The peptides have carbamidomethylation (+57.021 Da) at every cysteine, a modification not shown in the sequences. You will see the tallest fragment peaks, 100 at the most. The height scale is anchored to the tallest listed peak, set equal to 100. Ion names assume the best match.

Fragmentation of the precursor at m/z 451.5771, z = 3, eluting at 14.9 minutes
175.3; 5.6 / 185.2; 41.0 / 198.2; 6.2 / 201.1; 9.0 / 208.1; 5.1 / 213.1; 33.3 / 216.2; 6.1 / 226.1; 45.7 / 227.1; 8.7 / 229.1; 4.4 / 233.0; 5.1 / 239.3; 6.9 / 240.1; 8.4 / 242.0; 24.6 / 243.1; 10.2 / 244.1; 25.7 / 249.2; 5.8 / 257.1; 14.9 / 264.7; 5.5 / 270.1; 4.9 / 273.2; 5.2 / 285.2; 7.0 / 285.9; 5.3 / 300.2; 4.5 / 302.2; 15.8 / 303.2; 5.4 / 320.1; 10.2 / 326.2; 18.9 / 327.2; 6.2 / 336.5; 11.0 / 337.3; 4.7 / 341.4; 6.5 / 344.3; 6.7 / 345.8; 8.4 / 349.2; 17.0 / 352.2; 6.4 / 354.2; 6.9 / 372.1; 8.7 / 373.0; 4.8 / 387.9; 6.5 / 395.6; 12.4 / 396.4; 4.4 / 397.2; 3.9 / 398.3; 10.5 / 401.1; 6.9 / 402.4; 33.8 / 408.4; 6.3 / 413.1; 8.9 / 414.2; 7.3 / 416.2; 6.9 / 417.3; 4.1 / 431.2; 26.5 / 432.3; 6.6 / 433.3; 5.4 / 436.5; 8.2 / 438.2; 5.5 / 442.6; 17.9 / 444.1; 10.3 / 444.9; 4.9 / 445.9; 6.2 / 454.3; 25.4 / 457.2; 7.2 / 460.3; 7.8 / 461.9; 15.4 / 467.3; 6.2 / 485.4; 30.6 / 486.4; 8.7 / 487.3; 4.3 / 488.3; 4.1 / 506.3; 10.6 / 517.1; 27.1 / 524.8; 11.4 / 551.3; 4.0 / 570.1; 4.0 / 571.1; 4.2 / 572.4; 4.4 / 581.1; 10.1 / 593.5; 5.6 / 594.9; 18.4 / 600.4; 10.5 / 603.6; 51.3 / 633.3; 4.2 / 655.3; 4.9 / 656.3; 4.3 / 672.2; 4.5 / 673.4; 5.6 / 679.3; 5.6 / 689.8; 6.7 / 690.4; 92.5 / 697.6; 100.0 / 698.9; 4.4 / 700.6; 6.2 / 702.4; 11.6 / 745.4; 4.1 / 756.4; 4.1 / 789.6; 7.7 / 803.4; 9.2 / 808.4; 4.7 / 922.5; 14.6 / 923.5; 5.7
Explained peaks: 603.6 b11++ | 226.1 y2-H2O+ | 485.4 y4+ | 431.2 b4+ | 244.1 y2+ | 594.9 b11-H2O++ | 349.2 y6++ | 461.9 y8++ | 922.5 y8+ | 600.4 y5+ | 413.1 y7++ or b4-H2O+ | 372.1 y3+ | 486.4 y4+ isotope | 285.2 b3-H2O+ | 354.2 y3-H2O+ | 432.3 b4+ isotope | 467.3 y4-H2O+ | 923.5 y8+ isotope
Potential peptides:
1. SSQQPQPDLKPK	0.99
Modifications: none
Mass error: -0.1 ppm
Explained intensity: 26%
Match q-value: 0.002

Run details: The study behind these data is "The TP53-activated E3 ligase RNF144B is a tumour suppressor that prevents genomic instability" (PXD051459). The biological source of the sample is Mus musculus. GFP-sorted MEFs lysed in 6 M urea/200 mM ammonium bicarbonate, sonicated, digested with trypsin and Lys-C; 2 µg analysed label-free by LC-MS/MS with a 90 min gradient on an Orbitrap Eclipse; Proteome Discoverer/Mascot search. Recorded for this sample: material: oncogene-expressing (E1A, HRas G12V) mouse embryonic fibroblasts; genotype: control shRNA (Renilla); medium: DMEM with 10% FBS. Proteolysis: trypsin. Spectra were recorded on Orbitrap Eclipse using HCD fragmentation. The fragment scans are low resolution (about ±0.5 m/z).